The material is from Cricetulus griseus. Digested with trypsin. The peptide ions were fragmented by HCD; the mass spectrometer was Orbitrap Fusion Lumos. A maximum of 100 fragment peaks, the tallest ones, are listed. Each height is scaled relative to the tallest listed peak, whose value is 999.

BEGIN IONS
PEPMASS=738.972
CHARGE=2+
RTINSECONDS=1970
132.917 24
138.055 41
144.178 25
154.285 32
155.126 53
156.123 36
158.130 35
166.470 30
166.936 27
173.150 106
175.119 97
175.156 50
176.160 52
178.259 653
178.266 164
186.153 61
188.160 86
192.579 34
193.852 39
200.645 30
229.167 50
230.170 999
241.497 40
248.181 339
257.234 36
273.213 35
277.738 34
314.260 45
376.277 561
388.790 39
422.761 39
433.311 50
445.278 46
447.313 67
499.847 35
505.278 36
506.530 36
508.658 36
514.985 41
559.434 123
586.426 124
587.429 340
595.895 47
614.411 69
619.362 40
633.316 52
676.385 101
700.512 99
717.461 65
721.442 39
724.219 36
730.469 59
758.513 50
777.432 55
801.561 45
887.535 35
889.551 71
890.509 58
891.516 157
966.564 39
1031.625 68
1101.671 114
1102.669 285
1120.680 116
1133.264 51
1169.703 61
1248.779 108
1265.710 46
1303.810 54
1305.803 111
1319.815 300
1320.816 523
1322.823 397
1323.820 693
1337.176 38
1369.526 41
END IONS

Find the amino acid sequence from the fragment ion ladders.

For the precursor at m/z 738.972 in charge state 2+, the neutral mass is 1475.929 Da.

y series from the C-terminal end, starting value H2O + H+ (19.018):
y1 376.277: +357.259 = K(+229.16)
y? 619.362: +243.085 = possibly D + Q, or E + N, or G + W
y? 676.385: +57.023 = G
y? 777.432: +101.047 = T
y? 890.509: +113.077 = L/I
End of the y ladder to MH+: 586.43 = K(+229.16) with the terminal +229.16

b ladder as read from the N-terminus, with a proton (1.007) as the base:
b1 587.429: +586.422 = K(+229.16) with the terminal +229.16
b2 700.512: +113.083 = L/I
b3 801.561: +101.049 = T
b? 1101.671: +300.110 = possibly H + Y, or N + W
Delta mass, final b ion to full peptide (MH+ minus water): 357.26 = K(+229.16)

That gives (+229.16)-K(+229.16)LTG<gap 243.085>K(+229.16); these steps do not settle the rest. Leu and Ile weigh the same, so both are written L.

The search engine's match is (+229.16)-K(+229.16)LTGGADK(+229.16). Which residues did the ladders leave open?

GAD accounts for the 243.085 gap (calc. 243.086).
Total: 1475.928 Da calculated, 1475.929 Da from the precursor.

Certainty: fairly confident
Fragment annotation:
mz,ion
230.170,whole tag
376.277,y1
559.434,a1
587.429,b1
619.362,y4
676.385,y5
700.512,b2
777.432,y6
801.561,b3
890.509,y7
1101.671,b7